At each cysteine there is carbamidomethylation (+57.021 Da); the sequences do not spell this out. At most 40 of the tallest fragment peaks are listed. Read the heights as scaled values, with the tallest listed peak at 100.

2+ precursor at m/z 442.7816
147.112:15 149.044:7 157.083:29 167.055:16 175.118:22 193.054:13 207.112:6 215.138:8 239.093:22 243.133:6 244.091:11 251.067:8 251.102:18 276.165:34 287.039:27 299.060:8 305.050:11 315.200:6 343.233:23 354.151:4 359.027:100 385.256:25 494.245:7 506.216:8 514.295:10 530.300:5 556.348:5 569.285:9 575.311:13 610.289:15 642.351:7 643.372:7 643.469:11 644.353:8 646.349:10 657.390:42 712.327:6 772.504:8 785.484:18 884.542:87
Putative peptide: VKTNVPVK
Posterior probability: 90%
Monoisotopic mass: 883.5491 Da
Precursor error: -0.5 ppm
Matched intensity: 15%
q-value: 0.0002
Organism: Homo sapiens
Precursor neutral mass: 883.549 Da
Stretches of unproven order: N4-V5, P6-V7
Matched peaks: 147.112 y1 | 343.233 y3 | 556.348 y5 | 657.390 y6 | 785.484 y7

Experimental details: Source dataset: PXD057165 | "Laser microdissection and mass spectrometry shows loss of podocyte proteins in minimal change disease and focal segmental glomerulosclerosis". The material is from Homo sapiens. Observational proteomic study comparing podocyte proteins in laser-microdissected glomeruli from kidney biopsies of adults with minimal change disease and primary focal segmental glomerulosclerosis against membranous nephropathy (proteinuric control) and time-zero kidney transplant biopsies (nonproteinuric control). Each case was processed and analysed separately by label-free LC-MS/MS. Sample details: material: kidney glomeruli (laser-microdissected, FFPE biopsy); clinical group: membranous nephropathy. Digestion was done with trypsin. MS instrument: Q Exactive.